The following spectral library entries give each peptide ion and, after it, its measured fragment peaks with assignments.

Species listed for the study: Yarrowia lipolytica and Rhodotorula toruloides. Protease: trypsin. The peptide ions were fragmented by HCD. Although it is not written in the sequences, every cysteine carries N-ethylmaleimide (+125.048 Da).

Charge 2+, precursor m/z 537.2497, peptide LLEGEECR
110.071 35
129.102 12
147.113 14
175.119 60 y1
185.165 26
199.180 531 a2
201.123 20
213.159 13
215.139 19 internal-LE-CO
227.175 217 b2
243.108 11
243.134 25 internal-LE
276.131 15
288.203 25
298.104 13
337.115 21
356.219 19 b3
390.693 15
397.153 19
398.707 13
399.203 19
403.176 68 y2
416.262 40
423.204 20
424.201 37
428.284 12
447.218 22
447.711 16
452.141 51
464.213 11
464.737 26
480.709 37 y7 2+
504.735 15
508.252 17
509.293 16
513.739 15
519.253 27
519.741 19
527.763 31
527.799 29
528.255 118
532.219 58 y3
553.321 60
588.350 12
645.334 16
656.418 14
659.341 11
660.336 14
661.263 31 y4
684.358 14
685.362 26
686.363 53
717.384 16
718.282 367 y5
732.397 11
813.426 15
814.423 28
829.314 100 y6-H2O
832.416 29
845.424 23
847.324 999 y6
859.451 11
860.453 49
960.407 181 y7
Reliability: 99%

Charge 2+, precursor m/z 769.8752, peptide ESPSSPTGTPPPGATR
116.836 13
116.845 14
157.096 21 internal-SP-CO
167.080 33 internal-SP-H2O
175.119 15 y1
178.319 26
185.091 45 internal-SP
199.070 13 b2-H2O
199.107 19 internal-PT
236.102 48
244.130 17
254.113 127 internal-SPS-H2O
256.128 15 internal-PTG
272.123 59 internal-SPS
276.167 14 y2
278.113 27
296.124 32 b3-H2O
339.167 31
348.195 46
357.176 63 internal-PTGT
365.144 22
383.156 29 b4-H2O
401.171 11 b4
404.223 14 y4
426.195 13
434.166 42
444.209 22
452.178 75
470.189 66 b5-H2O
488.200 30 b5
501.276 41 y5
517.274 53 y11-H2O 2+
526.280 140 y11 2+
551.787 19
560.791 75 y12-H2O 2+
569.796 55 y12 2+
592.273 23
598.330 98 y6
610.282 67
628.294 52
643.829 12
652.834 115 y14-H2O 2+
661.839 378 y14 2+
661.969 17
678.356 26 y7-NH3
695.383 999 y7
705.355 32 y15 2+
725.313 12 b8-H2O
751.871 32
760.874 27 p-H2O 2+
790.338 11
796.430 90 y8
808.344 42
826.359 82 b9-H2O
835.444 16 y9-H2O
844.367 75 b9
853.452 132 y9
954.499 71 y10
1033.543 63 y11-H2O
1034.529 17 y11-NH3
1051.553 779 y11
1138.583 82 y12
1225.614 67 y13
1322.671 29 y14
Reliability: 99%

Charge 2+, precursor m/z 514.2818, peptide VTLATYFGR
110.070 76
120.080 375 immonium F
128.106 105
129.101 81
157.133 271 internal-LA-CO
173.127 321 a2
175.118 47 y1
178.310 74
178.330 82
183.111 133 b2-H2O
185.128 129 internal-LA
185.165 52
187.143 121 internal-TL-CO
199.180 66
201.122 309 b2
204.133 136
213.159 78
215.138 75 internal-TL
219.148 88
227.175 47
240.134 53
244.165 55
267.149 75
286.176 47 internal-TLA
288.083 99
296.196 298 b3-H2O
302.097 116
373.170 83
379.208 81 y3
384.223 83
385.245 62 b4
401.166 143
405.218 167 y7-H2O 2+
415.129 54
454.763 107
457.758 130
465.720 83
471.756 50
471.854 49
505.280 71 p-H2O 2+
528.311 139
542.273 221 y4
579.947 159
580.283 91
617.324 51
623.630 87
623.961 66
643.320 649 y5
688.877 57
689.376 81
696.336 124
714.357 863 y6
727.305 56
732.354 131
790.434 54
795.431 62
809.423 101 y7-H2O
827.441 999 y7
833.381 54
869.418 46
879.415 52
914.505 75
928.489 262 y8
930.429 136
Reliability: 99%